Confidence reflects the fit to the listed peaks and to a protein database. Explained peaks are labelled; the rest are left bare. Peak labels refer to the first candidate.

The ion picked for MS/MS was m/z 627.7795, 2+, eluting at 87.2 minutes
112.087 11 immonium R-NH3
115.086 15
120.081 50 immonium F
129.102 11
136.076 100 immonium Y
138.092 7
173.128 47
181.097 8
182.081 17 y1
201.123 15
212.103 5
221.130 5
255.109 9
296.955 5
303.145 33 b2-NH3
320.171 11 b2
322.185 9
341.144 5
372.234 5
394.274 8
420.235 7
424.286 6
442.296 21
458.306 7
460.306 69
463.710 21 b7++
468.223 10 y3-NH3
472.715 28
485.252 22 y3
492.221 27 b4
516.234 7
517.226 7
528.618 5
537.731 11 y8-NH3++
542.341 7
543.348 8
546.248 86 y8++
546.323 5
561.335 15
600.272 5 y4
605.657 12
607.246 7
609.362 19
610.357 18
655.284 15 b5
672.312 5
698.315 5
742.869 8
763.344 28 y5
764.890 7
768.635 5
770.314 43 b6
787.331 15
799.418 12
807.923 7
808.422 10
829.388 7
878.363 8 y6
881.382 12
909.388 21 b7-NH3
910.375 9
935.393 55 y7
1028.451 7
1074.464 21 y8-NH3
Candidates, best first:
  YRGDYDRFY (confidence 0.99)
PTMs: none | Chemical formula: C58H75N15O17 | Calculated monoisotopic mass: 1253.5465 Da | Precursor mass error: -1.7 ppm | Share of listed intensity explained: 54% | From protein: Heterogeneous nuclear ribonucleoprotein U-like protein 2 (HNRNPUL2, Q1KMD3) | Observed mass: 1253.544 Da | Order not fixed by the main ion series: none

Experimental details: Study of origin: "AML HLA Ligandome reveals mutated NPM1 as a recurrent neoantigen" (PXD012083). Material from Homo sapiens was analysed. Recorded for this sample: material: peripheral blood mononuclear cells; clinical group: acute myeloid leukemia; extract: HLA-bound peptides (immunoprecipitation). No digest: the peptides were measured without adding a protease. How were the ions fragmented? By HCD.